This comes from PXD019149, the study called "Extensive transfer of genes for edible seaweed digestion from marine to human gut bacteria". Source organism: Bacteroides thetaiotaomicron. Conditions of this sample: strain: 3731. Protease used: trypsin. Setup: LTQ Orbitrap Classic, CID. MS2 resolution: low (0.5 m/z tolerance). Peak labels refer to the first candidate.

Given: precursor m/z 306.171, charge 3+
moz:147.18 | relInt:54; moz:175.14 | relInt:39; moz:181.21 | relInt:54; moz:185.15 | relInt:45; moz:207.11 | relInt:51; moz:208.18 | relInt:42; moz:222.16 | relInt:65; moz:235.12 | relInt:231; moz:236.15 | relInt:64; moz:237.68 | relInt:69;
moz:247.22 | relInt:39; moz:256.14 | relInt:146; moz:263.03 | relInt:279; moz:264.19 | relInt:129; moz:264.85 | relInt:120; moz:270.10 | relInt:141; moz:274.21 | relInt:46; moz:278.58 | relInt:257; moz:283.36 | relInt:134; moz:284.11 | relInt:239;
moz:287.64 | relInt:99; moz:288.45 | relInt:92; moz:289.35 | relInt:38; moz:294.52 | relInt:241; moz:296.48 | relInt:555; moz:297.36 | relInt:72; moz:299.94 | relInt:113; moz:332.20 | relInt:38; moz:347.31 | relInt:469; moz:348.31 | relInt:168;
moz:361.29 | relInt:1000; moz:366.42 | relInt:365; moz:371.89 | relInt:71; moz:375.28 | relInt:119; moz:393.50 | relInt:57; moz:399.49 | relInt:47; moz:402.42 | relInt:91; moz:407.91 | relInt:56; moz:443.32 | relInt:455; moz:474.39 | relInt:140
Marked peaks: 175.14 = y1; 222.16 = b4²⁺; 278.58 = b5²⁺; 361.29 = y2; 366.42 = y5²⁺; 371.89 = b6²⁺; 443.32 = b4; 474.39 = y3
Candidate: KGEQLWR
Match confidence: highly likely, 85%
Alternatives: n/a
Matched intensity: 37% | Bonds covered: 4 of 6 | Observed mass: 915.491 Da